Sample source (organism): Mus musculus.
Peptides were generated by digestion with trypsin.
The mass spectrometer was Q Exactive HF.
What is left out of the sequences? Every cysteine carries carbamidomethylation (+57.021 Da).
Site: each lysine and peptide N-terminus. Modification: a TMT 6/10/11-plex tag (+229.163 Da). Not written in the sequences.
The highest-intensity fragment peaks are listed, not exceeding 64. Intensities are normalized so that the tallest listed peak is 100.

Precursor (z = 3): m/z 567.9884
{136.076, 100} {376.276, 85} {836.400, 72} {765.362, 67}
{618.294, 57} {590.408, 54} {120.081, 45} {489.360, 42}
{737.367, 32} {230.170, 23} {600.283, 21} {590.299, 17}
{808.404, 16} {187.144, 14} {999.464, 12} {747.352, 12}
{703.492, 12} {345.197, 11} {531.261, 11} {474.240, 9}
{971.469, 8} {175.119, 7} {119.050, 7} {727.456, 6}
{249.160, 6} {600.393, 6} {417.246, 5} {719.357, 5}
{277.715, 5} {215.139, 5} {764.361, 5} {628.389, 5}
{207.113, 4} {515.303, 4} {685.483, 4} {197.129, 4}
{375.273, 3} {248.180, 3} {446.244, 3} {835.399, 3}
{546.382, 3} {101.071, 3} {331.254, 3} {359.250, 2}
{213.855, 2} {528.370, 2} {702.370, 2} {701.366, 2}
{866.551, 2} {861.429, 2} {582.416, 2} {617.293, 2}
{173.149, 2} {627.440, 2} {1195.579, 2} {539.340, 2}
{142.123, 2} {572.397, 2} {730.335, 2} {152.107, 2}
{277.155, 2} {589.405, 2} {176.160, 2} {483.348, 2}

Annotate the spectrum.
120.081: imm. F, 136.076: imm. Y, 187.144: int. LT-CO, 197.129: int. LT-H2O, 215.139: int. LT, 230.170: intact tag, 249.160: int. YL-CO, 277.155: int. YL, 345.197: b_1, 359.250: y_1-NH3, 376.276: y_1, 446.244: a_2, 474.240: b_2, 489.360: y_2, 531.261: b_3, 572.397: y_3-H2O, 590.299: a_4, 590.408: y_3, 600.283: b_4-H2O, 618.294: b_4, 685.483: y_4-H2O, 703.492: y_4, 737.367: a_5, 747.352: b_5-H2O, 765.362: b_5, 808.404: a_6, 836.400: b_6, 866.551: y_5, 971.469: a_7, 999.464: b_7, 1195.579: b_9-H2O

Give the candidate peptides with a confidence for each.
1. DEGSFAYLTIK, probability 0.99

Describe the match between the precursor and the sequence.
The calculated m/z comes out at 567.9870, for an error of +2.5 ppm.

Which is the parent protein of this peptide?
Damage-control phosphatase ARMT1 (Armt1, A6H630), residues 12 to 22.

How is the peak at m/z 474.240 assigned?
The m/z 474.240 peak is b_2, meaning the first 2 residues (DE), charge 1+.

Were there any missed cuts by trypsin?
The peptide contains none.